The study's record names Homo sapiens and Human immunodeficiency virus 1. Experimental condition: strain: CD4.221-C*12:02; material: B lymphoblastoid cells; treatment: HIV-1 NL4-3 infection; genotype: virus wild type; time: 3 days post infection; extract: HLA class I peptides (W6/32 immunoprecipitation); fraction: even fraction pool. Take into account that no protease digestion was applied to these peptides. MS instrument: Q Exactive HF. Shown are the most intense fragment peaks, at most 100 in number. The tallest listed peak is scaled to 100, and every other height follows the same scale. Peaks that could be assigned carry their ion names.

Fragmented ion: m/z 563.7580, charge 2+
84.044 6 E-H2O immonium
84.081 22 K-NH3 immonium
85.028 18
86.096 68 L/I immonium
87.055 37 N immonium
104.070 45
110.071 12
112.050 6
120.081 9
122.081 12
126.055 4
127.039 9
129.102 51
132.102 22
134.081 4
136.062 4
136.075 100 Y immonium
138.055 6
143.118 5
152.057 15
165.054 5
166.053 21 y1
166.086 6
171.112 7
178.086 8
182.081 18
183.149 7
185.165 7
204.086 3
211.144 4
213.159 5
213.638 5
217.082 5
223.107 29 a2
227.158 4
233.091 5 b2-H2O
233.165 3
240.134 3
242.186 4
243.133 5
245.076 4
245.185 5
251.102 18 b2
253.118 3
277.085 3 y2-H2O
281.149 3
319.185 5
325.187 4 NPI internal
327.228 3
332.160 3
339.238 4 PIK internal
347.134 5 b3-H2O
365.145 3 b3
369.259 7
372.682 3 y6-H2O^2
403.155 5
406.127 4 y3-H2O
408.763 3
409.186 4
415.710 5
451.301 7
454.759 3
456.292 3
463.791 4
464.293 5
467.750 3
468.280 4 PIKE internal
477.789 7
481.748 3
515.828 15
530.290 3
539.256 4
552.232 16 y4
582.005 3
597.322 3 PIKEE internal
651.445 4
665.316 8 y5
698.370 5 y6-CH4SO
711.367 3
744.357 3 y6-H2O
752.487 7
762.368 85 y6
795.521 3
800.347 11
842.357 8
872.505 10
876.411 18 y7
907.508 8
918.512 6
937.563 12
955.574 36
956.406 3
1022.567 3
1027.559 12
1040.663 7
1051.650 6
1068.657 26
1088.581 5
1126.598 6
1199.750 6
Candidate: YSNPIKEEM[Oxidation], probability 99%
Mods: oxidation on M9 | Mass error: +0.2 ppm | Explained intensity: 44% | Organism: Homo sapiens | Order taken from the database: Y1-S2, K6-E8